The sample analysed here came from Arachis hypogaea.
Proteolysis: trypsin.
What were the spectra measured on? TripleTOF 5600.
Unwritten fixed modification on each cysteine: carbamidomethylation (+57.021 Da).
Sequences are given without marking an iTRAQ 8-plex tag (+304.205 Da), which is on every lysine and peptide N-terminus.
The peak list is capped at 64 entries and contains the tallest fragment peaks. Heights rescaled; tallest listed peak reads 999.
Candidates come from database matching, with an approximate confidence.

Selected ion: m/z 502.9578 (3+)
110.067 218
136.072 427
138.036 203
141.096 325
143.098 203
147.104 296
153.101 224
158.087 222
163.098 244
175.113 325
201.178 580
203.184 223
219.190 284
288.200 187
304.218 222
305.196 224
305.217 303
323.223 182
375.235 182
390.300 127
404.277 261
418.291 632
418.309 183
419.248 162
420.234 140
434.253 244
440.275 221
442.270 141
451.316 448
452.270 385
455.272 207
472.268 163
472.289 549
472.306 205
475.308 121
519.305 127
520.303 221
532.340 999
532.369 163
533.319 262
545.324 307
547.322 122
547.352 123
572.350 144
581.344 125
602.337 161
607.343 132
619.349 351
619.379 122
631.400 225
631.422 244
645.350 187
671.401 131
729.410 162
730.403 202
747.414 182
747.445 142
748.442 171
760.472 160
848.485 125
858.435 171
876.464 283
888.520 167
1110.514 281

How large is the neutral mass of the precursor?
1505.852 Da, where the mass equals 3 times (m/z − 1.00728).

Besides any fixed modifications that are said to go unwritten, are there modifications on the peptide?
None to report.

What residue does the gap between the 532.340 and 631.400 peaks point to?
They sit 99.060 apart, and that matches valine (V) (residue mass 99.068).

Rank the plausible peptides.
INVEQFPSLR (prob. 99%)

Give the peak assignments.
532.340: b2, 418.291: b1, 472.289: y4, 619.349: y5, 876.464: y7, 631.400: b3, 288.200: y2, 375.235: y3, 747.414: y6, 858.435: y7-H2O, 888.520: b5, 729.410: y6-H2O, 602.337: y5-NH3, 390.300: a1

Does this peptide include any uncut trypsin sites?
Missed cleavages: none.